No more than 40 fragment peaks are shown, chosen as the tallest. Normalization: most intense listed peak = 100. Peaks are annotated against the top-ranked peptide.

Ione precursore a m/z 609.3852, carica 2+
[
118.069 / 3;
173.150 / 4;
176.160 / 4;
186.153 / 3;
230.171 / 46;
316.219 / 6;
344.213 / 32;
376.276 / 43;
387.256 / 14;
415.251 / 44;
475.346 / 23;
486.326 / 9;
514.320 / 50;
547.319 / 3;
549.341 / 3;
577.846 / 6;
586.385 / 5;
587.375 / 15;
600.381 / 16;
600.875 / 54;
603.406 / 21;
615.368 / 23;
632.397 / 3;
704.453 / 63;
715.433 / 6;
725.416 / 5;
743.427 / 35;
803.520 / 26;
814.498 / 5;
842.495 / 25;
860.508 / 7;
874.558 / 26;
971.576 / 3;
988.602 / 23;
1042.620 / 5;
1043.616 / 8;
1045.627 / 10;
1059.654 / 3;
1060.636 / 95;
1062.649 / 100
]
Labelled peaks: y1 +K[TMT6plex] 376.276, y2 +V 475.346, y3 +Q 603.406, y4 +T 704.453, y5 +V 803.520, y6 +A 874.558, b1 +[TMT6plex]-N 344.213, b2 +A 415.251, b3 +V 514.320, b4 +T 615.368, b5 +Q 743.427, b6 +V 842.495, b5-H2O 725.416, a1 316.219, a2 387.256, a3 486.326, a4 587.375, a5 715.433, a6 814.498, p-H2O²⁺ 600.381, p-NH3²⁺ 600.875, tag ion 230.171
Putative peptide: [TMT6plex]-NAVTQVK[TMT6plex] (confidence 99%)
Mods: a TMT 6/10/11-plex tag on the N-terminus and a TMT 6/10/11-plex tag on K7
Calculated mass: 1216.7545 Da
Precursor mass error: +1.1 ppm
Intensity explained: 67%
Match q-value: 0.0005
Protein match: Granulins domain-containing protein (CHLRE_05g247851v5, A8I5R9)
Position in protein: 143-149
Species: Chlamydomonas reinhardtii

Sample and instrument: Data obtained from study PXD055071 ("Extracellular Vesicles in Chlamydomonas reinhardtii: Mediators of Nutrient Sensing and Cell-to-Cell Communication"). Biological source: Chlamydomonas reinhardtii. Sample details: material: extracellular vesicles from culture medium. Protease used: trypsin. Mass spectrometer Orbitrap Fusion, fragmentation HCD.